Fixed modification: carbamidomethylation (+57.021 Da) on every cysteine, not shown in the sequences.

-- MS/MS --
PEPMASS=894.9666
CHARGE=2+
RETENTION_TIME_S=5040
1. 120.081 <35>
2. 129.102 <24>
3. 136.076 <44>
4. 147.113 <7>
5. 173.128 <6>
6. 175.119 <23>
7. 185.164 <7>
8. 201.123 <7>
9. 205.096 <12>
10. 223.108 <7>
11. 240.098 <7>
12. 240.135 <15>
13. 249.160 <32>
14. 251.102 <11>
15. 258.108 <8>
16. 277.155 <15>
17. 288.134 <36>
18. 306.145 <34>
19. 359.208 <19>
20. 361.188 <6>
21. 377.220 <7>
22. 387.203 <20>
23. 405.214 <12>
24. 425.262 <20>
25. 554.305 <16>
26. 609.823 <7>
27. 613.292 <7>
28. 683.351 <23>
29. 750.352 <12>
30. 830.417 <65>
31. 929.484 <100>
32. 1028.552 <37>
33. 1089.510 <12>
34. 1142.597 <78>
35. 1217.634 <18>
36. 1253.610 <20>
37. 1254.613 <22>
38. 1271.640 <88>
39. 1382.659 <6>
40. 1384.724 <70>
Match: FGTVLENVVFEEHIR
Match confidence: confident
Mods: none | Elemental formula: C82H125N21O24 | Calculated mass: 1787.9206 Da | Precursor mass error: -1.1 ppm | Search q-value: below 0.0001 | Protein: phosphoenolpyruvate carboxykinase (ATP) (A0A3Q7JCG7) | Residues: 404-418
Peak labels:
F immonium: 120.081
internal-TV-CO: 173.128
y1: 175.119
internal-TV: 201.123
b2: 205.096
b3-H2O: 288.134
b3: 306.145
a4: 377.220
b4-H2O: 387.203
b4: 405.214
y3: 425.262
y4: 554.305
y5: 683.351
y6: 830.417
y7: 929.484
y8: 1028.552
y9: 1142.597
y10-NH3: 1254.613
y10: 1271.640
y11: 1384.724

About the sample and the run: In terms of species, the sample is from Solanum lycopersicum. Proteomes of tomato Micro-Tom wild type and gh3 mutant stamens are compared. Stamens from 10 mm buds were sampled under normal conditions and after 5 days of heat stress. The design tests genotype and heat effects. Sample details: strain: Micro-Tom; material: stamens from 10 mm floral buds. Proteolytic enzyme: trypsin. The spectra were recorded on Q Exactive.